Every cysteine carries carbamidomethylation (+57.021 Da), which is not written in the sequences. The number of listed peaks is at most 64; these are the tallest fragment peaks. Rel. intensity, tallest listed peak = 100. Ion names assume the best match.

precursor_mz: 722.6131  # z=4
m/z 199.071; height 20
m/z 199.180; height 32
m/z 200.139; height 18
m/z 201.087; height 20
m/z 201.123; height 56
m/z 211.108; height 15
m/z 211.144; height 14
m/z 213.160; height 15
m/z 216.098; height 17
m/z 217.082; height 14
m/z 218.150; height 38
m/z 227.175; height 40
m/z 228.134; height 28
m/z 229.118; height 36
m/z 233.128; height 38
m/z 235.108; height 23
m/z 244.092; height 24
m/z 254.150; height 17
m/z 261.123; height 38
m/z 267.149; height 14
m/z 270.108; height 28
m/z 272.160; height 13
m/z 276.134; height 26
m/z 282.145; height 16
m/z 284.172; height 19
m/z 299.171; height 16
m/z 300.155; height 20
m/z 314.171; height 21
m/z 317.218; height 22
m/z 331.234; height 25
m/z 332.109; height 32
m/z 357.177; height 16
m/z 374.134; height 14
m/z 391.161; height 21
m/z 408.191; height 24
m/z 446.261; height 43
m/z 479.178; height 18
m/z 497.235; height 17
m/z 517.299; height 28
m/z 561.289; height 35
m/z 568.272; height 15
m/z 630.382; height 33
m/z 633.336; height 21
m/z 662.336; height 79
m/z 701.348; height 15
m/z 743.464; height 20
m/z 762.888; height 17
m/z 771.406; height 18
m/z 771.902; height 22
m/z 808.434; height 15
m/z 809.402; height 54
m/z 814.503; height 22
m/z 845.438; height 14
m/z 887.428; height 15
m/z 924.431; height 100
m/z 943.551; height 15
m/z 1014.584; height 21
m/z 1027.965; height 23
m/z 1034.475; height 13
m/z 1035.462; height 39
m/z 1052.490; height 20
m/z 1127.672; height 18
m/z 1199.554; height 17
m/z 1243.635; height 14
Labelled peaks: [(218.15, "y2 +AK"), (331.23, "y3 +I"), (446.26, "y4 +D"), (561.29, "y5 +D"), (662.34, "y6 +T"), (809.40, "y7 +F"), (924.43, "y8 +D"), (1052.49, "y9 +Q"), (1199.55, "y10 +F"), (314.17, "b3 +IAE"), (701.35, "b7"), (887.43, "b8 +W"), (1243.64, "b11 +KEV"), (771.41, "b14++ +LNA"), (200.14, "y2-H2O"), (201.12, "y2-NH3"), (1034.48, "y9-H2O"), (1035.46, "y9-NH3"), (762.89, "b14-NH3++"), (299.17, "LNA internal"), (300.16, "DIA internal"), (332.11, "TDD internal"), (391.16, "FQD internal"), (479.18, "DFTD internal"), (771.90, "b14++ isotope")]
Suggested sequence: IAEGSKDWKEVLNAFFQDFTDDIAK, probability 0.99
Mods: none | Monoisotopic mass: 2886.4076 Da | Intensity explained: 48% | Cleavages seen: 14 of 24 | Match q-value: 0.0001 | Source protein: DNA topoisomerase 1 (topA, B6EJI6) | Organism: Aliivibrio salmonicida | Neutral mass: 2886.423 Da | Residues the ladder does not order: I1-E3, G4-D7, K9-V11, L12-A14, A24-K25

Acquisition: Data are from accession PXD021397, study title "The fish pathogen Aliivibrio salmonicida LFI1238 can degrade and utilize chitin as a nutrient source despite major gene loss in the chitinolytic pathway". Biological source: Aliivibrio salmonicida LFI1238. Conditions of this sample: strain: LFI1238; medium: minimal medium with 1% beta-chitin as sole carbon source; time: mid-exponential phase. Proteins were digested with trypsin. Which instrument and fragmentation? Q Exactive and HCD.